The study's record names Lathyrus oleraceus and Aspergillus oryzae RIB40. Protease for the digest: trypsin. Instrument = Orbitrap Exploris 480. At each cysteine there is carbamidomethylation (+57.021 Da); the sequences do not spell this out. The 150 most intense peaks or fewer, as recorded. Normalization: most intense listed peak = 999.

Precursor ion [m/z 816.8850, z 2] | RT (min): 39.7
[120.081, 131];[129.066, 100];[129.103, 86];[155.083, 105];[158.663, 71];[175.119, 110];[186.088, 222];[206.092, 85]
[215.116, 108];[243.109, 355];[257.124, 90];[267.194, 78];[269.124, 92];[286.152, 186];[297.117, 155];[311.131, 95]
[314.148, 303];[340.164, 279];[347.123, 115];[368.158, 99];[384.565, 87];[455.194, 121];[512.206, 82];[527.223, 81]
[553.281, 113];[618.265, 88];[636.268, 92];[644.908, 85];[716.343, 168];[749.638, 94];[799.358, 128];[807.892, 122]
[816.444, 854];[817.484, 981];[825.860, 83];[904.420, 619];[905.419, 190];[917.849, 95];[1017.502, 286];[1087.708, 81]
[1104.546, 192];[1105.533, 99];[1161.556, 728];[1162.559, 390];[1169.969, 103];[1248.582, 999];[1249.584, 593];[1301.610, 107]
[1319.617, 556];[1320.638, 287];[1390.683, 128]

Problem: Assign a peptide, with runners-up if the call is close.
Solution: GANAASGSLSTYYSGAR
Confidence: 99%

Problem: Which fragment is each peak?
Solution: y1 = 175.119; y5 = 553.281; y6 = 716.343; y8 = 904.420; y9 = 1017.502; y10 = 1104.546; y11 = 1161.556; y12 = 1248.582; y13 = 1319.617; y14 = 1390.683; b2 = 129.066; b3 = 243.109; b4 = 314.148; y3-NH3 = 286.152; y13-H2O = 1301.610; b4-NH3 = 297.117; b5-NH3 = 368.158; b6-NH3 = 455.194; b7-NH3 = 512.206; b10-NH3 = 799.358; a3 = 215.116; p-H2O²⁺ = 807.892; int(AN) = 186.088; int(ANA) = 257.124; y8 iso1 = 905.419; y11 iso1 = 1162.559; y12 iso1 = 1249.584

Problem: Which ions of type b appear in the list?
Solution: b2, b3 and b4.